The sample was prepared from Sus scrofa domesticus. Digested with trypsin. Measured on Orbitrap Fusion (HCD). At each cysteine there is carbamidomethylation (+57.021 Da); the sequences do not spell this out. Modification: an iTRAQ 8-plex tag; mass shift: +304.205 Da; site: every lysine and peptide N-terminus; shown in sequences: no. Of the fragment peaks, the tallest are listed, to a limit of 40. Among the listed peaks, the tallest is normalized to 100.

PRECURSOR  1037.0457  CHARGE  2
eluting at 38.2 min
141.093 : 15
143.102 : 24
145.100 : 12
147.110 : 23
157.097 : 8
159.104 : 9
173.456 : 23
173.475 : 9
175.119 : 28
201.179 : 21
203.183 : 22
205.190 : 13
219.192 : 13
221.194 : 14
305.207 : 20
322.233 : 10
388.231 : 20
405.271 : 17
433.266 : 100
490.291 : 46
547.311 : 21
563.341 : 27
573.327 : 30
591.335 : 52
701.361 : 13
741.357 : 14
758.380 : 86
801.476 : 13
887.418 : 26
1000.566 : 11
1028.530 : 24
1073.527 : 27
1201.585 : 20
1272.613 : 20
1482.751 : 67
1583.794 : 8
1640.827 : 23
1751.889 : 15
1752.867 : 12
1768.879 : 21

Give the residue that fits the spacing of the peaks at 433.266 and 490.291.
The difference is 57.025, which corresponds to glycine (G), residue mass 57.021.

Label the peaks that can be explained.
175.12 y_1, 388.23 y_3, 405.27 a_1, 433.27 b_1, 490.29 b_2, 563.34 a_3, 573.33 b_3-H2O, 591.34 b_3, 701.36 y_6, 741.36 y_7-NH3, 758.38 y_7, 801.48 b_5, 887.42 y_8, 1000.57 b_7, 1028.53 parent-NH3 2+, 1073.53 y_10, 1201.59 y_11, 1272.61 y_12, 1482.75 y_14, 1583.79 y_15, 1640.83 y_16

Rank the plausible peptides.
1) QGTPLAQSVEGPSENVR [secure, 99%]

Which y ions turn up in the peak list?
y1, y3, y6, y7, y8, y10, y11, y12, y14, y15 and y16.